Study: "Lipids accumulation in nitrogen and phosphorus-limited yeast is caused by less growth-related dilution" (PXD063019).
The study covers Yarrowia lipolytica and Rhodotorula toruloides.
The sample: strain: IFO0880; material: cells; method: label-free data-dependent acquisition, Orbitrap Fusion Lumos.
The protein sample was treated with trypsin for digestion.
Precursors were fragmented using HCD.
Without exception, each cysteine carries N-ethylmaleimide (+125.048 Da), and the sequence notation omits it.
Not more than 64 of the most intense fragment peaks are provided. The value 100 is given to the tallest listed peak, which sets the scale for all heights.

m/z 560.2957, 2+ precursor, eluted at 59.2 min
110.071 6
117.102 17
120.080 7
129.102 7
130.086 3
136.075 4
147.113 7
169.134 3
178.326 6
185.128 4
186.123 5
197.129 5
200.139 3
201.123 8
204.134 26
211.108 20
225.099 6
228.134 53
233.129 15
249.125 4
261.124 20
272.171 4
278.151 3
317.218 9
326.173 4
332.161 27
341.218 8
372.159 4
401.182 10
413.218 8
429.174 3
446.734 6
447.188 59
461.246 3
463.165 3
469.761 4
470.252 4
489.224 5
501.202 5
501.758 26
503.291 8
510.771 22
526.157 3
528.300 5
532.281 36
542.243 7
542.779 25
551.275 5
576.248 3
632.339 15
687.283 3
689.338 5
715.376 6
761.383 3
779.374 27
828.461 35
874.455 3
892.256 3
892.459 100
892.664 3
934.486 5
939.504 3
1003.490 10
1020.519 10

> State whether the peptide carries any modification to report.
Yes, the peptide bears oxidation on M4.

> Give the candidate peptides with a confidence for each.
VQLM[+15.9949]EWLGK 99%

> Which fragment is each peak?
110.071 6 ?
117.102 17 ?
120.080 7 ?
129.102 7 y1-H2O
130.086 3 y1-NH3
136.075 4 ?
147.113 7 y1
169.134 3 ?
178.326 6 ?
185.128 4 ?
186.123 5 y2-H2O
197.129 5 ?
200.139 3 a2
201.123 8 ?
204.134 26 y2
211.108 20 b2-NH3
225.099 6 ?
228.134 53 b2
233.129 15 ?
249.125 4 ?
261.124 20 ?
272.171 4 ?
278.151 3 ?
317.218 9 y3
326.173 4 ?
332.161 27 ?
341.218 8 b3
372.159 4 ?
401.182 10 ?
413.218 8 ?
429.174 3 ?
446.734 6 y7++
447.188 59 ?
461.246 3 ?
463.165 3 int(M[+15.9949]EW)
469.761 4 ?
470.252 4 ?
489.224 5 ?
501.202 5 ?
501.758 26 y8-H2O++
503.291 8 ?
510.771 22 ?
526.157 3 ?
528.300 5 prec-CH4SO++
532.281 36 ?
542.243 7 ?
542.779 25 ?
551.275 5 ?
576.248 3 int(LM[+15.9949]EW)
632.339 15 y5
687.283 3 ?
689.338 5 ?
715.376 6 y6-CH4SO
761.383 3 ?
779.374 27 y6
828.461 35 y7-CH4SO
874.455 3 y7-H2O
892.256 3 ?
892.459 100 y7
892.664 3 ?
934.486 5 ?
939.504 3 ?
1003.490 10 y8-NH3
1020.519 10 y8

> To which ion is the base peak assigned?
Peak m/z 892.459 -> y7: the last 7 residues (LMEWLGK), charge 1+.

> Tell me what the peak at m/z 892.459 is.
The annotation at m/z 892.459 is y7, which stands for the last 7 residues (LMEWLGK), charge 1+.

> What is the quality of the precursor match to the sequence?
Calculated m/z 560.2970 implies an error of -2.3 ppm.

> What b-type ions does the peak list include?
b2 and b3.